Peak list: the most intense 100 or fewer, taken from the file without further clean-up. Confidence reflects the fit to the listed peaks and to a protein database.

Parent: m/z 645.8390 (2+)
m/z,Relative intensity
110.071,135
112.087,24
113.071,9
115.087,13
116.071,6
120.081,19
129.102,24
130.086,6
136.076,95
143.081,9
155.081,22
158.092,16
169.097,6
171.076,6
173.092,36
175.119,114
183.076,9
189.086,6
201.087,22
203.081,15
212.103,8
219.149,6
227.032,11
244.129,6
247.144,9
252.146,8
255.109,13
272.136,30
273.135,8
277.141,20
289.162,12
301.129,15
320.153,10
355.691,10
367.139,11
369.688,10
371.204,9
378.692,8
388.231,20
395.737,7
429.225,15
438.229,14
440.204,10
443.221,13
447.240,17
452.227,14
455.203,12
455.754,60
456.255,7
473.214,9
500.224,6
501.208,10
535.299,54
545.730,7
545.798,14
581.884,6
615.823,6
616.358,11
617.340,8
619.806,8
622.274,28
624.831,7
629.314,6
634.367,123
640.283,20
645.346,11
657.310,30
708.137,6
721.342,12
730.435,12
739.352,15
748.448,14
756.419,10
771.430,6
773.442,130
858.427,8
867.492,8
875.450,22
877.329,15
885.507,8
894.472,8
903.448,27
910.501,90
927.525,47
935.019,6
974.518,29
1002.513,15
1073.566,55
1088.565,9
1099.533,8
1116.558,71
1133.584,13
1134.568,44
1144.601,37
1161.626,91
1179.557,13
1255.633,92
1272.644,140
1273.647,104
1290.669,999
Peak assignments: 175.119 y1 +R; 289.162 y2 +N; 388.231 y3 +V; 535.299 y4 +F; 634.367 y5 +V; 395.737 y6++ +R; 927.525 y7 +H; 545.798 y8++ +Y; 1161.626 y9 +A; 201.087 b2 +EA; 501.208 b4 +YH; 657.310 b5 +R; 378.692 b6++ +V; 903.448 b7 +F; 452.227 b7++; 1002.513 b8 +V; 1116.558 b9 +N; 158.092 y1-NH3; 272.136 y2-NH3; 371.204 y3-NH3; 617.340 y5-NH3; 773.442 y6-NH3; 910.501 y7-NH3; 455.754 y7-NH3++; 1073.566 y8-NH3; 1144.601 y9-NH3; 183.076 b2-H2O; 640.283 b5-NH3; 320.153 b5-H2O++; 739.352 b6-NH3; 369.688 b6-H2O++; 443.221 b7-H2O++; 1099.533 b9-NH3; 173.092 a2; 473.214 a4; 629.314 a5; 875.450 a7; 974.518 a8; 1088.565 a9; 1290.669 precursor; 219.149 internal VF-CO; 247.144 internal VF; 273.135 internal YH-CO; 301.129 internal YH; 110.071 immonium H; 112.087 immonium R-NH3; 120.081 immonium F; 136.076 immonium Y; 456.255 y7-NH3++ isotope
Top candidate: EAYHRVFVNR, probability 0.99
Modifications: none | Theoretical neutral mass: 1289.6629 Da | Intensity explained: 75% | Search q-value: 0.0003 | From protein: Cytosolic purine 5'-nucleotidase (NT5C2, P49902) | Taxon: Homo sapiens | Precursor neutral mass: 1289.663 Da

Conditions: Derived from Homo sapiens. Experimental condition: material: lung tumor tissue; clinical group: non-small cell lung carcinoma; extract: MHC class I immunoprecipitation (W6/32), eluted peptides. The peptides went into the measurement without being digested by a protease. The data come from orbitrap.